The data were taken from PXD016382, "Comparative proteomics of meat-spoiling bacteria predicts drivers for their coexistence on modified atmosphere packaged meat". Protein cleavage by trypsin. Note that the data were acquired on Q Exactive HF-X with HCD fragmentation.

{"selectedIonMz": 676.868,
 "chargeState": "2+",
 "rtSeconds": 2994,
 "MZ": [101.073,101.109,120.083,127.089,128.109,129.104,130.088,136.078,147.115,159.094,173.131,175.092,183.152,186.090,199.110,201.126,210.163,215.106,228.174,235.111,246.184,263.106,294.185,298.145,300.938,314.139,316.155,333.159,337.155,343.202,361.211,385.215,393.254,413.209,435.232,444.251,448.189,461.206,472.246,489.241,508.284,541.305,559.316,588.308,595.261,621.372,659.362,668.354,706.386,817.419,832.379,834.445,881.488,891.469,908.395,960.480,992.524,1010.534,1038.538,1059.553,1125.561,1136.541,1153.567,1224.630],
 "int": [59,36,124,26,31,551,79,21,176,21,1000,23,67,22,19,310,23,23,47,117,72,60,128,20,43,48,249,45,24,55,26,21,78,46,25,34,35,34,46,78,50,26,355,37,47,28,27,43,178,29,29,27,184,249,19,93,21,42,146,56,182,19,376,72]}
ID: KVDEPYLDVFK
Estimated confidence: high, 99%
Elemental formula: C64H97N13O19 | Monoisotopic mass: 1351.7024 Da | Intensity explained: 36% | Bond coverage: 9 of 10 | Source protein: Signal peptidase I (lepB, A0AAW9JVG0) | Position in protein: 136-146 | Neutral mass: 1351.721 Da
Interpreted peaks: 147.115 is y1+, 294.185 is y2+, 393.254 is y3+, 508.284 is y4+, 621.372 is y5+, 881.488 is y7+, 1010.534 is y8+, 1125.561 is y9+, 1224.630 is y10+, 228.174 is b2+, 343.202 is b3+, 472.246 is b4+, 960.480 is b8+, 1059.553 is b9+, 129.104 is y1-H2O+, 130.088 is y1-NH3+, 992.524 is y8-H2O+, 210.163 is b2-H2O+, 101.109 is a1+, 444.251 is a4+, 668.354 is precursor-NH3++, 489.241 is int. PYLD, 588.308 is int. PYLDV, 120.083 is immonium F, 136.078 is immonium Y
Probably co-isolated: TVDFGQFPTDVK, 2+, precursor 677.34. Ions: 201.126 is b2+, 246.184 is y2+, 316.155 is b3+, 361.211 is y3+, 559.316 is y5+, 706.386 is y6+, 834.445 is y7+, 891.469 is y8+, 1038.538 is y9+, 1153.567 is y10+